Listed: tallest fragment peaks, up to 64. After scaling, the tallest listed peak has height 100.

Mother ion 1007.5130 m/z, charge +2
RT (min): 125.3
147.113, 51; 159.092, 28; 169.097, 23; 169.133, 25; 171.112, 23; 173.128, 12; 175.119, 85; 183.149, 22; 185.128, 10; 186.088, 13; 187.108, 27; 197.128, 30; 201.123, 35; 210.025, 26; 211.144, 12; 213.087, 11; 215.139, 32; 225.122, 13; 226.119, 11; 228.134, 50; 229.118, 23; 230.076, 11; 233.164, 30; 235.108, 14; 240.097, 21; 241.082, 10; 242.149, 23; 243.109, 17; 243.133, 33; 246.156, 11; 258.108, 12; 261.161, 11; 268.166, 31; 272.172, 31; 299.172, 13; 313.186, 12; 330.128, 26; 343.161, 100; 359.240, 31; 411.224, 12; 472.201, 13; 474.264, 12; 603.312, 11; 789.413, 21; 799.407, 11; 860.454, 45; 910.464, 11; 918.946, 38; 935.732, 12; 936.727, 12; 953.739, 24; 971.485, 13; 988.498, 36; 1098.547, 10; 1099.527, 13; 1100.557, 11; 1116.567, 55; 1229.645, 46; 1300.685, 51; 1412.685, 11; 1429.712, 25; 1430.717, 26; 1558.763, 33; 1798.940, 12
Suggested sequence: LNDLEEALQQAK[Carboxymethyl]EDLAR
P(correct): 75%
Peak identities:
343.16: b3
175.12: y1
1116.57: y9
1300.69: y11
228.13: b2
1229.65: y10
860.45: y7
988.50: y8
201.12: int(DL-CO)
1558.76: y13
243.13: int(LE)
215.14: int(LE-CO)
359.24: y3
1430.72: y12 13C
330.13: int(EEA)
1429.71: y12
242.15: int(LQ)
229.12: int(DL)
789.41: y6
1099.53: y9-NH3
472.20: int(NDLE)
225.12: int(LE-H2O)
971.49: y8-NH3
474.26: y4
313.19: int(ALQ)
246.16: y2
1412.69: y12-NH3
230.08: int(ND)
603.31: y5
185.13: int(AL)
1098.55: y9-H2O

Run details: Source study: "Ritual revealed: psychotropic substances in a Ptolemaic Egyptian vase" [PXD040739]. Recorded for this sample: material: archaeological vase residue (pulverized pottery); extract: SDS digest with trypsin (S-Trap). Proteins were digested with trypsin. Instrument: Q Exactive Plus; fragmentation: HCD.